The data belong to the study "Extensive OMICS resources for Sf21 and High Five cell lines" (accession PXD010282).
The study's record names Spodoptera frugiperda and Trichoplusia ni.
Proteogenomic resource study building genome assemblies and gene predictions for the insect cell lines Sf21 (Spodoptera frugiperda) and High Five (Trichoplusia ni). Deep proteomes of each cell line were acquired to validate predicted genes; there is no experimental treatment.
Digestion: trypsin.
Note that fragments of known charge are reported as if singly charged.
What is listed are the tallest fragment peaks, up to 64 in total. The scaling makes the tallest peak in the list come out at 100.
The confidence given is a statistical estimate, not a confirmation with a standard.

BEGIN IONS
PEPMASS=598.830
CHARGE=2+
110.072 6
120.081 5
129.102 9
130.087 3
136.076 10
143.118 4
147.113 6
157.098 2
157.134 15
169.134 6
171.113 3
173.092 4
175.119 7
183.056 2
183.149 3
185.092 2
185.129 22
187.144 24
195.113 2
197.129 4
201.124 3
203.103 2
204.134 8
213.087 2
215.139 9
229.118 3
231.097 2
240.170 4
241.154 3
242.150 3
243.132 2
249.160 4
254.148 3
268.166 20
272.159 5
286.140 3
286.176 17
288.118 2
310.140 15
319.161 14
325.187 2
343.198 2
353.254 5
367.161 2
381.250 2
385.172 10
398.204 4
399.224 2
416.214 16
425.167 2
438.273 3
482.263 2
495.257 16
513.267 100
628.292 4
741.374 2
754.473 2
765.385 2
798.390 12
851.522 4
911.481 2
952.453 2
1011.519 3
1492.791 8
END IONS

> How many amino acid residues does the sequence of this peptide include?
Residue count: 12.

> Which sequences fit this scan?
#1 LATLGIDPPN(deam)GK - 98%

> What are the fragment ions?
y1-H2O (129.102), y1-NH3 (130.087), int(LG-CO) (143.118), y1 (147.113), a2 (157.134), int(LG) (171.113), int(AT) (173.092), int(DP-CO) (185.092), b2 (185.129), int(TL-CO) (187.144), int(PP) (195.113), int(TL-H2O) (197.129), int(ID-CO) (201.124), y2 (204.134), int(DP) (213.087), int(TL) (215.139), int(ID) (229.118), int(TLG-H2O) (254.148), b3-H2O (268.166), int(TLG) (272.159), int(GID) (286.140), b3 (286.176), int(DPP) (310.140), y3 (319.161), int(ATLG) (343.198), int(PPN(deam)G) (367.161), b4-H2O (381.250), y4-H2O (398.204), int(LGID) (399.224), y4 (416.214), int(DPPN(deam)) (425.167), b5-H2O (438.273), y5 (513.267), y6 (628.292), y7 (741.374), y9 (911.481)

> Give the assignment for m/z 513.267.
m/z 513.267 corresponds to y5, i.e. the last 5 residues (PPNGK), charge 1+.

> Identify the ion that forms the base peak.
At m/z 513.267: y5, corresponding to the last 5 residues (PPNGK), charge 1+.